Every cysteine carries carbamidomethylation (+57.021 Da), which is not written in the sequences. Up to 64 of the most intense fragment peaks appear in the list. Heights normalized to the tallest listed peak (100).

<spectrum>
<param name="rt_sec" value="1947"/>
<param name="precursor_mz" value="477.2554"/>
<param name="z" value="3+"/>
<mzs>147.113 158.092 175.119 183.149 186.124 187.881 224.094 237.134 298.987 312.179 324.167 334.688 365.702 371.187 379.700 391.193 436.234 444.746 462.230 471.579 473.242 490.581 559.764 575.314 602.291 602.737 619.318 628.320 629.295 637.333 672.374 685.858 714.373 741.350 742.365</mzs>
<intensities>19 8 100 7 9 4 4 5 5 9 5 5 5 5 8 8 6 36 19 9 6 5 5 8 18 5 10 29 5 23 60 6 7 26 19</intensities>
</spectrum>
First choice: RSQTERPLATDR
Confidence in the match: firm
PTMs: none; Chemical formula: C57H100N22O21; Calculated monoisotopic mass: 1428.7433 Da; Mass error: +0.7 ppm; Intensity explained: 66%; Cleavages seen: 8 of 11; From protein: Signal-induced proliferation-associated 1-like protein 1 (SIPA1L1, O43166); Organism: Homo sapiens; Residues whose order the peaks leave open: S2-T4, T10-D11
Marked peaks: {"y1-17": 158.092, "y1": 175.119, "b6-17^2": 371.187, "b6^2": 379.700, "y3": 391.193, "y4": 462.230, "prec-17^3": 471.579, "b4": 473.242, "y5": 575.314, "b5": 602.291, "b11-18^2": 619.318, "b11^2": 628.320, "y11^2": 637.333, "y6": 672.374, "b6-17": 741.350}

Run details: Source organism: Homo sapiens. The sample: material: primary meningeal cells; extract: tryptic digest, total proteome. Cleaved with trypsin. The mass spectrometer was Q Exactive HF.